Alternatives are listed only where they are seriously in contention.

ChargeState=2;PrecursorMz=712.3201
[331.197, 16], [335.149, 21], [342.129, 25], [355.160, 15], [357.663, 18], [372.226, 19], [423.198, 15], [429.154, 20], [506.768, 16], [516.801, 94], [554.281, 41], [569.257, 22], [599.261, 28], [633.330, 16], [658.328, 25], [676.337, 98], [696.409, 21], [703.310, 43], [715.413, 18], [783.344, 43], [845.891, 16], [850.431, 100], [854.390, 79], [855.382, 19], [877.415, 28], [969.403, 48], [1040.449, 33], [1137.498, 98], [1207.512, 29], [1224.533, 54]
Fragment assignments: 335.149 y2; 783.344 y6; 854.390 y7; 969.403 y8; 1040.449 y9; 1137.498 y10; 569.257 y10++; 1224.533 y11; 1207.512 y11-NH3; 703.310 p-H2O++; 355.160 internal PADA
Ranking: {"QASPADAGEYVC(cam)R": "99%"}
PTMs: carbamidomethylation on C12; Calculated mass: 1422.6198 Da; Share of listed intensity explained: 43%; Species: Mus musculus; Peptide ends: one end was not made by the enzyme; Residues the ladder does not order: Q1-A2, G8-V11, C12-R13

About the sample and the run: The specimen is from Mus musculus. Proteolytic enzyme: trypsin. The instrument in this experiment was Q Exactive; ions were fragmented by HCD.